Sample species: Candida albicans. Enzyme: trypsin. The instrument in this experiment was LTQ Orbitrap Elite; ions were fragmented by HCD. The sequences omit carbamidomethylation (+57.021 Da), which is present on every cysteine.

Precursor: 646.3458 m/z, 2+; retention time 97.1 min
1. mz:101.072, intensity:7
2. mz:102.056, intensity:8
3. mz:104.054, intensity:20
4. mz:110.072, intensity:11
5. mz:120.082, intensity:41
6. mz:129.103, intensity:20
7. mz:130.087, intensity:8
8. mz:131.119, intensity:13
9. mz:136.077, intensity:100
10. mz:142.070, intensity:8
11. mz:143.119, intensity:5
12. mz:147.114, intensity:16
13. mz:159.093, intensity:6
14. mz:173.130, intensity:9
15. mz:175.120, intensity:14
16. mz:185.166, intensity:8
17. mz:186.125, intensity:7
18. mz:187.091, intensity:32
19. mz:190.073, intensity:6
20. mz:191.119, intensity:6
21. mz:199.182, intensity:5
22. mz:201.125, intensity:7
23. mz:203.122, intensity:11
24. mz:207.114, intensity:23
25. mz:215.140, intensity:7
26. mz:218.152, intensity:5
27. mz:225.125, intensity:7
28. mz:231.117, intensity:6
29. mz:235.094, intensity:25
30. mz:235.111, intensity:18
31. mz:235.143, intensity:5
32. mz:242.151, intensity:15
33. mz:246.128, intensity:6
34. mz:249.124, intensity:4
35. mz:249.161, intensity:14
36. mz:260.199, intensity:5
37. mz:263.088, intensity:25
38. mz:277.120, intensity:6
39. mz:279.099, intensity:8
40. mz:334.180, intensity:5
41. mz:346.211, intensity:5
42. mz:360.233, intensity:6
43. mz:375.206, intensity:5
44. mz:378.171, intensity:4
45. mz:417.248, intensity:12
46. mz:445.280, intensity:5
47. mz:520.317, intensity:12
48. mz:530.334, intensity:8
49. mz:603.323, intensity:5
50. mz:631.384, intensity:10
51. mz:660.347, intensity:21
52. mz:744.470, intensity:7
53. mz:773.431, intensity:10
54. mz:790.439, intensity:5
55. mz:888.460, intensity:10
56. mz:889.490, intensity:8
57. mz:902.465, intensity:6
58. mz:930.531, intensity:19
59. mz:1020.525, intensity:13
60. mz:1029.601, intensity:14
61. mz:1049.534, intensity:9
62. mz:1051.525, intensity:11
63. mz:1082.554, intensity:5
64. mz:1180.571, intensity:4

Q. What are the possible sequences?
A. {"MMVGELTLGNVK": "99%"}

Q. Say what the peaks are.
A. immonium E = 102.056, immonium M = 104.054, y(1)-H2O = 129.103, y(1)-NH3 = 130.087, y(1) = 147.114, a(2) = 235.094, b(2) = 263.088, y(4) = 417.248, y(5) = 530.334, y(6) = 631.384, y(7) = 744.470, y(9) = 930.531, y(10) = 1029.601

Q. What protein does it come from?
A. Mitochondrial 15S rRNA processing factor CCM1 (PPR4, A0A1D8PN34), residues 621 to 632.

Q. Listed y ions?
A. y1, y4, y5, y6, y7, y9 and y10.

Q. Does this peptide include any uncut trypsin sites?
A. No site was missed.

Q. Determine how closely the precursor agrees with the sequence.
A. From the calculated m/z, 646.3411, an error of +7.3 ppm follows.